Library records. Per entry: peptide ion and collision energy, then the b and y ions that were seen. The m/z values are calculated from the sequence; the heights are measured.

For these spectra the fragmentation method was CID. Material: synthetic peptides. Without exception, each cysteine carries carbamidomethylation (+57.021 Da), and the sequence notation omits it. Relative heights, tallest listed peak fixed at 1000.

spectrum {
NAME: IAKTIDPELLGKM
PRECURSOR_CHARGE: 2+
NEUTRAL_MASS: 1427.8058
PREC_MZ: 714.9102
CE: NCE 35
x=278.153 y=20 [y2+]; x=313.223 y=90 [b3+]; x=335.175 y=80 [y3+]; x=414.271 y=80 [b4+]; x=448.259 y=60 [y4+];
x=451.736 y=10 [y8++]; x=491.284 y=10 [b9++]; x=527.355 y=100 [b5+]; x=547.826 y=90 [b10++]; x=561.343 y=60 [y5+];
x=622.850 y=360 [y11++]; x=640.385 y=80 [b12++]; x=642.382 y=650 [b6+]; x=658.368 y=80 [y12++]; x=787.438 y=1000 [y7+];
x=868.477 y=60 [b8+]; x=902.465 y=190 [y8+]; x=981.562 y=110 [b9+]; x=1015.549 y=180 [y9+]; x=1094.646 y=210 [b10+];
x=1116.597 y=420 [y10+]; x=1151.667 y=90 [b11+]; x=1244.692 y=30 [y11+]
}

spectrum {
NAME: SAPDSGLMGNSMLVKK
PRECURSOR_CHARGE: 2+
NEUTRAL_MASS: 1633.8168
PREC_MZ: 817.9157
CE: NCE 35
x=275.208 y=20 [y2+]; x=374.276 y=20 [y3+]; x=487.360 y=20 [y4+]; x=589.325 y=10 [y11++]; x=618.401 y=20 [y5+];
x=628.294 y=10 [b7+]; x=632.841 y=170 [y12++]; x=690.355 y=10 [y13++]; x=705.433 y=30 [y6+]; x=738.881 y=1000 [y14++];
x=759.334 y=20 [b8+]; x=774.400 y=30 [y15++]; x=876.497 y=130 [y8+]; x=1007.538 y=130 [y9+]; x=1120.622 y=30 [y10+];
x=1177.643 y=50 [y11+]; x=1261.555 y=10 [b13+]; x=1264.675 y=40 [y12+]; x=1360.624 y=40 [b14+]; x=1379.702 y=10 [y13+];
x=1476.755 y=20 [y14+]; x=1488.719 y=10 [b15+]
}

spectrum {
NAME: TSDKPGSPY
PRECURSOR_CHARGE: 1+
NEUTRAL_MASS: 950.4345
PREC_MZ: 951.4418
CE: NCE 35
x=279.134 y=180 [y2+]; x=366.166 y=30 [y3+]; x=432.209 y=70 [b4+]; x=520.240 y=1000 [y5+]; x=529.262 y=20 [b5+];
x=586.283 y=60 [b6+]; x=648.335 y=330 [y6+]; x=673.315 y=800 [b7+]; x=763.362 y=100 [y7+]; x=770.368 y=70 [b8+];
x=850.394 y=20 [y8+]
}